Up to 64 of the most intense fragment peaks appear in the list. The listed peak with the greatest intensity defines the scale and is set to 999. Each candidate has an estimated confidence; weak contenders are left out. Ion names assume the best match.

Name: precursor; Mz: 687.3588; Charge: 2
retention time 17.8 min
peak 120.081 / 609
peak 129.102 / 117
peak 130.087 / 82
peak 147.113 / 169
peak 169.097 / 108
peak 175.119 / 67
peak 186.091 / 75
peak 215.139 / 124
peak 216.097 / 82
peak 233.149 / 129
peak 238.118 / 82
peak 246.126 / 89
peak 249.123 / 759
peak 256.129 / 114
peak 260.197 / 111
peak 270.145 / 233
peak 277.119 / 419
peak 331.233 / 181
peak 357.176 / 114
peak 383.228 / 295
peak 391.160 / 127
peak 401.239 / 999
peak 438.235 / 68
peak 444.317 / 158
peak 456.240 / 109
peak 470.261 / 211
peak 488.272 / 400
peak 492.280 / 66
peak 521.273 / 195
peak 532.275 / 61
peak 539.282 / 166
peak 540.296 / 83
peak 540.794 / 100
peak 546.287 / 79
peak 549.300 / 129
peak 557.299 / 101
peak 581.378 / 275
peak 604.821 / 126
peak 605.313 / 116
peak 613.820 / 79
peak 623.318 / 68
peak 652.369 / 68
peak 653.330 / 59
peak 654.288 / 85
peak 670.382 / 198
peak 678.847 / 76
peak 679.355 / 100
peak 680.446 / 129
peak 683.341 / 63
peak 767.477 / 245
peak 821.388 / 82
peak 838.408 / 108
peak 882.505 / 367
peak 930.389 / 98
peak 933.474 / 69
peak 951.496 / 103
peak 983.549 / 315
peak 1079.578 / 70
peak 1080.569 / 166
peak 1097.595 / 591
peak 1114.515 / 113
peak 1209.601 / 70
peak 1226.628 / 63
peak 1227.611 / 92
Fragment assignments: 147.113: y1+ +K, 260.197: y2+ +L, 331.233: y3+ +A, 444.317: y4+ +L, 581.378: y5+ +H, 680.446: y6+ +V, 767.477: y7+ +S, 882.505: y8+ +D, 983.549: y9+ +T, 492.280: y9++, 1097.595: y10+ +N, 549.300: y10++, 1226.628: y11+ +E, 613.820: y11++, 277.119: b2+ +FE, 391.160: b3+ +N, 930.389: b8+, 1114.515: b10+ +LA, 1227.611: b11+ +L, 129.102: y1-H2O+, 130.087: y1-NH3+, 1079.578: y10-H2O+, 1080.569: y10-NH3+, 540.296: y10-H2O++, 540.794: y10-NH3++, 604.821: y11-H2O++, 605.313: y11-NH3++, 1209.601: b11-H2O+, 249.123: a2+, 678.847: precursor-NH3++, 216.097: int NT, 120.081: imm(F)
First choice: FENTDSVHLALK (prob. 99%)
Bonds covered: 11 of 11
Protein: RNA-binding protein 34 (RBM34, P42696)
Location: 335-346

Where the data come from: Origin (species): Homo sapiens. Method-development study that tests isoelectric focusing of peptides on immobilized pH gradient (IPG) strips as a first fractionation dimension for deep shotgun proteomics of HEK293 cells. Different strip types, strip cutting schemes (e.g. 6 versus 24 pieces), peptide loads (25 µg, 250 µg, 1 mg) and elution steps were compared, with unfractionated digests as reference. Experimental condition: run type: fraction series; strain: HEK293; material: cells; fraction: 12. Fragmentation was carried out by HCD.